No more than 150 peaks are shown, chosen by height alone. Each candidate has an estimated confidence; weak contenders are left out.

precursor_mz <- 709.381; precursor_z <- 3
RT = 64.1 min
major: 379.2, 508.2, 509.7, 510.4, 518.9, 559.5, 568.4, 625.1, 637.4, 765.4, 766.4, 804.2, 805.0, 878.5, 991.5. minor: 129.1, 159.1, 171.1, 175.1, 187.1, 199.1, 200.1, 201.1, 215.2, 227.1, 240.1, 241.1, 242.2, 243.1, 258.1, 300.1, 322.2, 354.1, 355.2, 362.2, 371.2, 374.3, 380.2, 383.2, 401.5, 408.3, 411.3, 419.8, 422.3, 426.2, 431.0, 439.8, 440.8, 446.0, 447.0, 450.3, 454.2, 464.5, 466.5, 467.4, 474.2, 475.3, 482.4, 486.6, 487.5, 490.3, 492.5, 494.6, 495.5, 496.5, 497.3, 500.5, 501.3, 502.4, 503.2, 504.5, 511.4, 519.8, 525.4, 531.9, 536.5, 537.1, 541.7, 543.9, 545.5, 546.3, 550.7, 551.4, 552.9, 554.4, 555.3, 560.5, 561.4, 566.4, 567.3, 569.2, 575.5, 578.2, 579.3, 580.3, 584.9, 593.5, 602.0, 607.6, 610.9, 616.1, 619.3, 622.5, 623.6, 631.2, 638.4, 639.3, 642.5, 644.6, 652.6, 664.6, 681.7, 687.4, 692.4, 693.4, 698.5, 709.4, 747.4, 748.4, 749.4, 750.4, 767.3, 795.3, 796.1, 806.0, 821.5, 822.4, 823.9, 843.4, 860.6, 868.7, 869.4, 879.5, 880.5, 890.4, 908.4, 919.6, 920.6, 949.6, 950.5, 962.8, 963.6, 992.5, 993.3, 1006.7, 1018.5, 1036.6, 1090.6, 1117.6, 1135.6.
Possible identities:
1. AKLHEIEQSVLIQEEGFR 99%
Chemical formula: C94H152N26O30
Calculated mass: 2125.1168 Da
Explained intensity: 49%
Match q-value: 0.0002
Measured neutral mass: 2125.121 Da
Marked peaks: 175.1 -> y1, 322.2 -> y2, 379.2 -> y3, 380.2 -> y3 iso1, 383.2 -> y6^2+, 439.8 -> y7^2+, 450.3 -> b4, 475.3 -> b8^2+, 490.3 -> y4-H2O, 496.5 -> y8^2+, 508.2 -> y4, 518.9 -> b9^2+, 559.5 -> b10-H2O^2+, 568.4 -> b10^2+, 579.3 -> b5, 580.3 -> b5 iso1, 616.1 -> b11-H2O^2+, 619.3 -> y5-H2O, 625.1 -> b11^2+, 637.4 -> y5, 638.4 -> y5 iso1, 681.7 -> b12^2+, 692.4 -> b6, 693.4 -> b6 iso1, 747.4 -> y6-H2O, 748.4 -> y6-NH3, 749.4 -> y6-NH3 iso1, 765.4 -> y6, 766.4 -> y6 iso1, 821.5 -> b7, 878.5 -> y7, 879.5 -> y7 iso1, 991.5 -> y8, 992.5 -> y8 iso1, 1036.6 -> b9, 1090.6 -> y9, 1135.6 -> b10

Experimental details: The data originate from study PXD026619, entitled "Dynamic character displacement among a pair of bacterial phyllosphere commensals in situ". The study covers Rhizobium sp. Leaf68 and Sphingomonas sp. Leaf257. The digesting enzyme was trypsin. MS2 spectra: HCD, acquired on Orbitrap Fusion. The fragment scans are low resolution (about ±0.5 m/z).